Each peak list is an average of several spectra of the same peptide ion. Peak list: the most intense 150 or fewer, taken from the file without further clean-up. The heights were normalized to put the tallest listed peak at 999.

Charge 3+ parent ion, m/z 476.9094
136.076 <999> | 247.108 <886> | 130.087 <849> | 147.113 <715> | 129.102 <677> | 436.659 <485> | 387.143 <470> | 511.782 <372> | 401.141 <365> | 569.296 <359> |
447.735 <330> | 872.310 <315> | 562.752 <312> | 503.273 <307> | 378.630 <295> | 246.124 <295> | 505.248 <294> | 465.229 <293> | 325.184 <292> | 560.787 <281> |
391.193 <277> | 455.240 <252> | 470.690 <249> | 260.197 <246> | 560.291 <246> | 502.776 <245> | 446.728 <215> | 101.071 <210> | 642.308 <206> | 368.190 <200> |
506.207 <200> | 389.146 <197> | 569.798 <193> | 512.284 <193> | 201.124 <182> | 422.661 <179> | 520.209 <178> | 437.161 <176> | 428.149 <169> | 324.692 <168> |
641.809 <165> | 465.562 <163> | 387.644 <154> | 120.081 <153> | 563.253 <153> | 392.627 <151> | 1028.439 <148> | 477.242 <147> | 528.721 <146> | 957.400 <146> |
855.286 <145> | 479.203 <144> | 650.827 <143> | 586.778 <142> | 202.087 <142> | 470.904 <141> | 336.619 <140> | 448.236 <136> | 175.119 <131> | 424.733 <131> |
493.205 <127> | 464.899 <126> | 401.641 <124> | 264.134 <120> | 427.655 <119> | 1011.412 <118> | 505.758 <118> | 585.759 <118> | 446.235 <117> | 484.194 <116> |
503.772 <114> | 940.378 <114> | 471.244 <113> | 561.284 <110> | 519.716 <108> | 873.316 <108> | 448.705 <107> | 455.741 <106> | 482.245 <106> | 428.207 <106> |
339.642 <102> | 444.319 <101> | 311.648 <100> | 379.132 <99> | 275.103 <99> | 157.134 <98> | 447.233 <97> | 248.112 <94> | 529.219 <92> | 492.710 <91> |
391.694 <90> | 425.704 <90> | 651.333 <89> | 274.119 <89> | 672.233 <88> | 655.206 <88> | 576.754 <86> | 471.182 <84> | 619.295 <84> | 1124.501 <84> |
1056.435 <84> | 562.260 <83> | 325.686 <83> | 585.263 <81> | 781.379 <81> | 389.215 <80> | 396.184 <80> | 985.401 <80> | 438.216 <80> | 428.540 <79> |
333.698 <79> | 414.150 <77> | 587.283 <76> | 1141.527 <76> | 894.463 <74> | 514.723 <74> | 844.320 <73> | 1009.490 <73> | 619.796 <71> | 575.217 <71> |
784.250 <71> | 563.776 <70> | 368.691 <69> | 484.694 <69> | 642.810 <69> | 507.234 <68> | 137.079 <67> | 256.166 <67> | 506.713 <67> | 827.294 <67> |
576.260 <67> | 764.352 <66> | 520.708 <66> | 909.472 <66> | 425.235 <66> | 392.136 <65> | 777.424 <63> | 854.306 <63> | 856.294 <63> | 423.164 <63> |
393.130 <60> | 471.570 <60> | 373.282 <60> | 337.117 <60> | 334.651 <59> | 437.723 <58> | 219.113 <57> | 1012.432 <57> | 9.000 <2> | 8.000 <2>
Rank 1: QYDINEAIALLK + a potassium ion in place of a proton (+37.956 Da) (site open)
Est. probability: 99%
Lower-ranked matches: none
Protein's organism: Escherichia coli
Labelled peaks: 147.113 = y1; 260.197 = y2; 373.282 = y3; 444.319 = y4; 909.472 = y8; 455.240 = y8^2+; 511.782 = y9^2+; 569.296 = y10^2+; 650.827 = y11^2+; 872.310 = b7; 985.401 = b8; 1056.435 = b9; 129.102 = y1-H2O; 130.087 = y1-NH3; 777.424 = y7-H2O; 389.215 = y7-H2O^2+; 446.235 = y8-H2O^2+; 446.728 = y8-NH3^2+; 502.776 = y9-H2O^2+; 503.273 = y9-NH3^2+; 560.291 = y10-H2O^2+; 560.787 = y10-NH3^2+; 641.809 = y11-H2O^2+; 642.308 = y11-NH3^2+; 274.119 = b2-H2O; 275.103 = b2-NH3; 389.146 = b3-H2O; 784.250 = b6-NH3; 854.306 = b7-H2O; 855.286 = b7-NH3; 101.071 = a1; 264.134 = a2; 844.320 = a7; 957.400 = a8; 1028.439 = a9; 470.904 = prec-H2O^3+; 256.166 = int. AIA; 423.164 = int. E(k)AIA; 136.076 = imm(Y); 137.079 = imm(Y) M+1; 447.233 = y8-NH3^2+ M+1; 455.741 = y8^2+ M+1; 471.244 = prec-H2O^3+ M+1; 471.570 = prec-H2O^3+ M+2; 503.772 = y9-NH3^2+ M+1; 512.284 = y9^2+ M+1; 561.284 = y10-NH3^2+ M+1; 569.798 = y10^2+ M+1; 642.810 = y11-NH3^2+ M+1; 651.333 = y11^2+ M+1; 856.294 = b7-NH3 M+1; 873.316 = b7 M+1

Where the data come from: Species sampled: Escherichia coli. Fragmentation used: HCD.